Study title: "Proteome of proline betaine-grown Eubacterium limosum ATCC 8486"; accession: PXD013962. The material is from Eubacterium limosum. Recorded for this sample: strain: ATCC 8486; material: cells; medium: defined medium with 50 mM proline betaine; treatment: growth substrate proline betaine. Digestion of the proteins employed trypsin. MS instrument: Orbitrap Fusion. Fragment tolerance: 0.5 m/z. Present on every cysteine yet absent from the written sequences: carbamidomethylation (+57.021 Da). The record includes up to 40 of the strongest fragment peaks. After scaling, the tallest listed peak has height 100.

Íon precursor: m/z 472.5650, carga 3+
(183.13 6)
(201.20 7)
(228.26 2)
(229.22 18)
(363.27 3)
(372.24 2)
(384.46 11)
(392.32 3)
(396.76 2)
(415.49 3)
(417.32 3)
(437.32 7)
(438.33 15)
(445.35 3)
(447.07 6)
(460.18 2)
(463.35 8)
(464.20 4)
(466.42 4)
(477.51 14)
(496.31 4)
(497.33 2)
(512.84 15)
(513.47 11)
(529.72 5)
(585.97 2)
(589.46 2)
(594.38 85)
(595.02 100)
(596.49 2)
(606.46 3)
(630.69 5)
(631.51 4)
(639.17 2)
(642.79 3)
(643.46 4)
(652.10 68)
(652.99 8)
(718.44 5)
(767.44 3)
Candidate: IDYAGEGPESLHK
Assignment confidence: very high
Modified residues: none | Elemental formula: C62H94N16O22 | Bond coverage: 5 of 12 | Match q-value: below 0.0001 | Neutral mass: 1414.673 Da | Residues whose order the peaks leave open: G5-E6, G7-K13
Peak annotations:
201.20	a2
229.22	b2
384.46	y7++
392.32	b3
463.35	b4
477.51	y9++
512.84	y10++
594.38	y11++
652.10	y12++
767.44	y7